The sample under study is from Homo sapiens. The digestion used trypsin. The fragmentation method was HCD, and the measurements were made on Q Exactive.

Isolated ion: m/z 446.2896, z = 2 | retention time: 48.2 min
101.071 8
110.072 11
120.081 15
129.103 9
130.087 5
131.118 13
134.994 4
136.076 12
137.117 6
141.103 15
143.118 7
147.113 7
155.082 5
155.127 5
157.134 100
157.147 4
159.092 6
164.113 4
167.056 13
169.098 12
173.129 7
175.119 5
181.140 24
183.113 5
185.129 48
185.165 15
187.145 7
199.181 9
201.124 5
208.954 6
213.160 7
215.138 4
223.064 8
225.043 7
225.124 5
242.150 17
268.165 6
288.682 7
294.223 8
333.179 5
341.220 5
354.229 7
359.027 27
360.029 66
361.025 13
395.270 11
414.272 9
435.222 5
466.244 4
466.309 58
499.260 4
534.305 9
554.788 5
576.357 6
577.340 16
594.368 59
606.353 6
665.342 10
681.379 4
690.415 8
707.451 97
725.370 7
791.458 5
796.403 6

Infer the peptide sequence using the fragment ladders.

Neutral mass 890.565 Da (precursor m/z 446.2896, 2+).

The y series goes from the C-terminus, and its starting value is water plus a proton (19.018):
y1 181.140: +162.122 = R(+6.02)
y2 294.223: +113.083 = L/I
y3 395.270: +101.047 = T
y4 466.309: +71.039 = A
y5 594.368: +128.059 = Q
y6 707.451: +113.083 = L/I
Whole peptide (MH+) minus the last y ion: 184.12 = possibly A + L/I (order not shown)

From these steps alone: <184.12>LQATLR(+6.02). Leu and Ile weigh the same, so both are written L.

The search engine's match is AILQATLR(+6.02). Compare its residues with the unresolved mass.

184.12 Da is AI, whose residues add up to 184.121.
The whole peptide comes to 890.564 Da, against 890.565 measured.

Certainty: 99%
Fragment matches: a2 = 157.134, y6 = 707.451, y5 = 594.368, y4 = 466.309, b2 = 185.129, y1 = 181.140, internal LQ = 242.150, y5-NH3 = 577.340, y3 = 395.270, y2 = 294.223, Q immonium = 101.071, y6++ = 354.229, internal TL-CO = 187.145, y5-H2O++ = 288.682, y5-H2O = 576.357, internal TL = 215.138, y1-NH3 = 164.113